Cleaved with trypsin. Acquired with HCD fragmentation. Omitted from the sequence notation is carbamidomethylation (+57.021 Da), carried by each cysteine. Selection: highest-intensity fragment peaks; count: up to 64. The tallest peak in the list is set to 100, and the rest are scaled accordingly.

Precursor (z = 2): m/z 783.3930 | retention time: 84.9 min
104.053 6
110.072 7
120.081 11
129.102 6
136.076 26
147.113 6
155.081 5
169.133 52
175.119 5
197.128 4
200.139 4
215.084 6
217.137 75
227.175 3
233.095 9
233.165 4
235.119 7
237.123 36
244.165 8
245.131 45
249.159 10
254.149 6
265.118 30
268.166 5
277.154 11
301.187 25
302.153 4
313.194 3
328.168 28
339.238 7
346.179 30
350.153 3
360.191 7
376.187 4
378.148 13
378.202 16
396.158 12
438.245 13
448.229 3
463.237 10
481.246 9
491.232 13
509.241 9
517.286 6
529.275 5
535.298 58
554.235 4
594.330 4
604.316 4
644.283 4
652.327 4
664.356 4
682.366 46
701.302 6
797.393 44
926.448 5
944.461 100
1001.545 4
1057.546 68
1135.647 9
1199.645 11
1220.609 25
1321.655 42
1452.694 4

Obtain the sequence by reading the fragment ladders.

The neutral mass is 1564.771 Da for the 2+ precursor at m/z 783.3930.

y ladder, read from the C-terminal end, beginning with water plus a proton (19.018):
y1 147.113: +128.095 = K
y2 244.165: +97.052 = P
y3 301.187: +57.022 = G
y4 438.245: +137.058 = H
y5 535.298: +97.053 = P
y6 682.366: +147.068 = F
y7 797.393: +115.027 = D
y8 944.461: +147.068 = F
y9 1057.546: +113.085 = L/I
y10 1220.609: +163.063 = Y
y11 1321.655: +101.046 = T
y12 1452.694: +131.039 = M
Mass difference, last y ion to MH+: 113.08 = L/I

b-ion ladder, read starting at the N-terminus, from a single proton (1.007):
b2 245.131: +244.124 = possibly F + P, or L/I + M (order not shown)
b3 346.179: +101.048 = T
b4 509.241: +163.062 = Y

The matched sequence, IMTYLFDFPHGPK, has a theoretical mass of 1564.775 Da. The steps do not tell L from I, so the letters chosen there are not shown by the ladders.

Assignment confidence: 99%
Peak identities: 147.11 -> y1, 244.17 -> y2, 301.19 -> y3, 438.25 -> y4, 535.30 -> y5, 682.37 -> y6, 797.39 -> y7, 944.46 -> y8, 1057.55 -> y9, 529.28 -> y9++, 1220.61 -> y10, 1321.66 -> y11, 1452.69 -> y12, 245.13 -> b2, 346.18 -> b3, 509.24 -> b4, 129.10 -> y1-H2O, 926.45 -> y8-H2O, 652.33 -> y11-H2O++, 328.17 -> b3-H2O, 491.23 -> b4-H2O, 604.32 -> b5-H2O, 217.14 -> a2, 481.25 -> a4, 155.08 -> internal GP, 215.08 -> internal MT-H2O, 233.10 -> internal MT, 235.12 -> internal PH, 237.12 -> internal TY-CO, 249.16 -> internal YL-CO, 265.12 -> internal TY, 277.15 -> internal YL, 360.19 -> internal TYL-H2O, 376.19 -> internal LFD, 378.15 -> internal MTY-H2O, 378.20 -> internal TYL, 396.16 -> internal MTY, 104.05 -> immonium M, 110.07 -> immonium H, 120.08 -> immonium F, 136.08 -> immonium Y